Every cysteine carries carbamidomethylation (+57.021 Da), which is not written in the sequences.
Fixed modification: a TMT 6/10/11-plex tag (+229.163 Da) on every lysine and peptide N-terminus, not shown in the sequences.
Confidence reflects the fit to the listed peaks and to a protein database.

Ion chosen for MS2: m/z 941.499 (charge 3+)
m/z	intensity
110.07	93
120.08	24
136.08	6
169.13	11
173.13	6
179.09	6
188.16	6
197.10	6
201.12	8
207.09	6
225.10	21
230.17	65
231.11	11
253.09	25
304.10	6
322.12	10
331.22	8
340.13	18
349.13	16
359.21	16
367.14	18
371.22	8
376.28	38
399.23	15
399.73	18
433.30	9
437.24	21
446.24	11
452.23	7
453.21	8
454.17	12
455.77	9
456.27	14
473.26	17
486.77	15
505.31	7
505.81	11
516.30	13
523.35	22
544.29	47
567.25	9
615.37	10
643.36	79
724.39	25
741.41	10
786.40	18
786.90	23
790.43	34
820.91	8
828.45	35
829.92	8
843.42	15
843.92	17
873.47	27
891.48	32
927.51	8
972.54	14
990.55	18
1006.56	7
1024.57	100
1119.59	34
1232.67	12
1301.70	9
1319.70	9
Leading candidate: ENAVFTVELSHDNIPVSW(+31.99)FK
Confidence in the match: fairly confident, 90%
Modified residues: dioxidation on W18; Formula: C124[13C]8H198N28[15N]2O38; Explained intensity: 82%
Annotation: [(110.07, "H immonium"), (120.08, "F immonium"), (173.13, "internal TV-CO"), (197.10, "internal SH-CO"), (201.12, "internal TV"), (207.09, "internal SH-H2O"), (225.10, "internal SH"), (230.17, "intact tag"), (253.09, "internal HD"), (322.12, "internal SHD-H2O"), (331.22, "a1"), (340.13, "internal SHD"), (359.21, "b1"), (367.14, "internal HDN"), (376.28, "y1"), (453.21, "internal LSHD"), (454.17, "internal SHDN"), (473.26, "b2"), (516.30, "a3"), (523.35, "y2"), (544.29, "b3"), (615.37, "a4"), (643.36, "b4"), (724.39, "y3-NH3"), (741.41, "y3"), (786.40, "b12^2+"), (786.90, "y11-H2O^2+"), (790.43, "b5"), (828.45, "y4"), (843.42, "b13^2+"), (843.92, "b13^2+ isotope"), (873.47, "b6-H2O"), (891.48, "b6"), (927.51, "y5"), (972.54, "b7-H2O"), (990.55, "b7"), (1006.56, "y6-H2O"), (1024.57, "y6"), (1119.59, "b8"), (1232.67, "b9"), (1301.70, "b10-H2O"), (1319.70, "b10")]

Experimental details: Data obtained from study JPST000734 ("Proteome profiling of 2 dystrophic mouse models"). Organism of origin: Mus musculus. Experimental condition: strain: C57BL/6 background; material: tibialis anterior muscle; health: mixed: healthy and Duchenne muscular dystrophy models; multiplexed genotypes: wild type, mdx, mdx52 (3 mice each); fraction: IEF fraction 49. Peptides were produced with trypsin as the protease. These are HCD spectra acquired on Q Exactive.